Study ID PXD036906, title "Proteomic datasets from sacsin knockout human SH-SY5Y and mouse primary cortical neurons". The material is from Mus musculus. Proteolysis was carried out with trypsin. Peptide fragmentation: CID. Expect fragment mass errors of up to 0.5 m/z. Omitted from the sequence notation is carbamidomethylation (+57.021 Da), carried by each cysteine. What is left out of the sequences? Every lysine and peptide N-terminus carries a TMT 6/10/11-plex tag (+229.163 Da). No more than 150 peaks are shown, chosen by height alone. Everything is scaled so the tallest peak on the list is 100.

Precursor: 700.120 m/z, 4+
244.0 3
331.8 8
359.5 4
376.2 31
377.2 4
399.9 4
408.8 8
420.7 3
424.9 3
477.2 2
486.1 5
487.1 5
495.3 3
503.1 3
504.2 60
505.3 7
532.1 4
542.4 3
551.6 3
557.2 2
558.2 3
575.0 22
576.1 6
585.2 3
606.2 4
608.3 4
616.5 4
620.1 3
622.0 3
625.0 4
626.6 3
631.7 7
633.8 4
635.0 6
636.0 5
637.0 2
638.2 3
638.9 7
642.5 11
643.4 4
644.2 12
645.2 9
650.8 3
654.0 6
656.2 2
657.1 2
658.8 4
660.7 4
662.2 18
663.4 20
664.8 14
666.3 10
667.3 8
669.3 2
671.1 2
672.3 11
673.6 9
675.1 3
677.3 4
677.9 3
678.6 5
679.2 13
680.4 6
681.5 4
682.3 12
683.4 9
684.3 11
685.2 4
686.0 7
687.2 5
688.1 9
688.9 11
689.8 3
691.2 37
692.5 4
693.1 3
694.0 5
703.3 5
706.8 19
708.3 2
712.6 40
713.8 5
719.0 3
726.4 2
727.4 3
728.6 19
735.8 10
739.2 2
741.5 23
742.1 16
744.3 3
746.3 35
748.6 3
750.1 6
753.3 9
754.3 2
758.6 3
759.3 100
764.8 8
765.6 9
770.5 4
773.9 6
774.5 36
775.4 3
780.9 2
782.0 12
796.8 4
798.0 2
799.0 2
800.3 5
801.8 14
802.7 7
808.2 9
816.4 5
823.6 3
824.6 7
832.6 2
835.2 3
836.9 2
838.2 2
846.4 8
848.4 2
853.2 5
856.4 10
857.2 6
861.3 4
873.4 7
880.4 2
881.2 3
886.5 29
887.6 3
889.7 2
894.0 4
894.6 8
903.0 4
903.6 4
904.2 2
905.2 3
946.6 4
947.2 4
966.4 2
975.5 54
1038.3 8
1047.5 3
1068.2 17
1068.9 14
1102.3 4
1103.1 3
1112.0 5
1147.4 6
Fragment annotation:
376.2  y1 +K
504.2  y2 +Q
662.2  y4 +SA
848.4  y5 +W
688.9  b7²⁺
782.0  b9²⁺ +GE
846.4  b10²⁺ +E
975.5  b13²⁺ +NSG
644.2  y4-H2O
575.0  b5²⁺ or y3
377.2  y1 13C
505.3  y2 13C
Top candidate: MKPWFEVGEENSGWSAQK
Match confidence: 99%
Mods: only the fixed ones | Elemental formula: C119[13C]12H196N27[15N]3O35S | Share of listed intensity explained: 19% | Bonds covered: 7 of 17